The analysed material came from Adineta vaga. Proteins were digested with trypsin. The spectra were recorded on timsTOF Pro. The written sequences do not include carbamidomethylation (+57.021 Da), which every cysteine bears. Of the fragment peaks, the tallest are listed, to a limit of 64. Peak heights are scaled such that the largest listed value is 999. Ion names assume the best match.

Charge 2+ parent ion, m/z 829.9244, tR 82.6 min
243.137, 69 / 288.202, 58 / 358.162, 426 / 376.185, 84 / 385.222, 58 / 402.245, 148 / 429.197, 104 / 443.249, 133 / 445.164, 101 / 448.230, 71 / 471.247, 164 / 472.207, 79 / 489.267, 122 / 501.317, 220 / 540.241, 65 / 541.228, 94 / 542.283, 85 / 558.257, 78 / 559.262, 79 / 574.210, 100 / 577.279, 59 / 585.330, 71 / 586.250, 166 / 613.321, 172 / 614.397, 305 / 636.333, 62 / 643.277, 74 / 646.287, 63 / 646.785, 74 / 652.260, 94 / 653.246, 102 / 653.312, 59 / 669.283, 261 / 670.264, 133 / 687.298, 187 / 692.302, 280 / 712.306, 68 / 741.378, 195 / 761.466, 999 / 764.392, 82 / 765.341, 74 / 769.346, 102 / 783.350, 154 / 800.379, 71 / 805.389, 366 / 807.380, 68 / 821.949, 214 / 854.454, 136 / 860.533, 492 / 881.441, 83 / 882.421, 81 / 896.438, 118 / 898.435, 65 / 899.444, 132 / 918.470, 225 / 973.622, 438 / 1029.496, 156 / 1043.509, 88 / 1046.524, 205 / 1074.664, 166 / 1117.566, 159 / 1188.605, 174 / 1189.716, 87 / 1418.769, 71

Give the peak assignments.
243.137 is b2, 288.202 is y2, 358.162 is b3, 429.197 is internal EDIA, 443.249 is a4, 448.230 is y3, 471.247 is b4, 542.283 is b5, 559.262 is y4-H2O, 577.279 is y4, 613.321 is b6, 692.302 is y5, 741.378 is b7, 805.389 is y6, 854.454 is b8, 918.470 is y7, 1029.496 is y8-NH3, 1046.524 is y8, 1117.566 is y9, 1188.605 is y10

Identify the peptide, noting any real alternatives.
  LEDIAAQLLDECLR - almost certain